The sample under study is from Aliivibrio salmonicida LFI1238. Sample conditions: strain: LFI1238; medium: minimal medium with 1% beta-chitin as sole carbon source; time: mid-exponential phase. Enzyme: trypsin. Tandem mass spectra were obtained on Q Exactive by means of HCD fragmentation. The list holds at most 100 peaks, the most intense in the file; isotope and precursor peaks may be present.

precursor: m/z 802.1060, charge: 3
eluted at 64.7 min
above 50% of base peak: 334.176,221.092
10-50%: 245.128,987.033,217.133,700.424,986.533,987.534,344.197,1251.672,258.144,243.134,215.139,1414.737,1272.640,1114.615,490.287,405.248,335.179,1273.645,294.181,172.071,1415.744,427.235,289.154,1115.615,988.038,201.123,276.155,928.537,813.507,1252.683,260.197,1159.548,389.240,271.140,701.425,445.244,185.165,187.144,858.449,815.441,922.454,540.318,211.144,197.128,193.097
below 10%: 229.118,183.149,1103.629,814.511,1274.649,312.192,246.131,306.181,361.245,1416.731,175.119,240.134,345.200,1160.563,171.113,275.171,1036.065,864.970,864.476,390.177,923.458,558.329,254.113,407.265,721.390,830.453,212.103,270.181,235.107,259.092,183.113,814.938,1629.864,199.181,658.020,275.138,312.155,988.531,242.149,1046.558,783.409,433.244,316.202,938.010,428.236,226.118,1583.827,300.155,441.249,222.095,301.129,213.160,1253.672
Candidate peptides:
* YGIVPFVTLYHWDLPLTLEK, very strong
PTMs: none; Elemental formula: C119H174N24O29; Calculated monoisotopic mass: 2403.2879 Da; Precursor error: +3.5 ppm; Share of listed intensity explained: 55%; Order not fixed by the main ion series: Y1-G2, T8-L9, P15-L16, E19-K20
Peak labels: 193.097 a2, 221.092 b2, 222.095 b2 iso1, 258.144 y2-H2O, 270.181 GIV internal, 276.155 y2, 294.181 PLT-H2O internal, 306.181 a3, 312.192 PLT internal, 334.176 b3, 335.179 b3 iso1, 344.197 VPF internal, 345.200 VPF internal iso1, 389.240 y3, 405.248 a4, 433.244 b4, 445.244 PFVT internal, 490.287 y4, 558.329 PFVTL internal, 700.424 y6, 701.425 y6 iso1, 721.390 PFVTLY internal, 813.507 y7, 814.511 y7 iso1, 814.938 y13(2+), 815.441 y13(2+) iso1, 864.476 y14(2+), 864.970 y14(2+) iso1, 928.537 y8, 938.010 y15(2+), 986.533 y16(2+), 987.033 y16(2+) iso1, 987.534 y16(2+) iso2, 988.038 y16(2+) iso3, 1036.065 y17(2+), 1114.615 y9, 1115.615 y9 iso1, 1251.672 y10, 1252.683 y10 iso1, 1414.737 y11, 1415.744 y11 iso1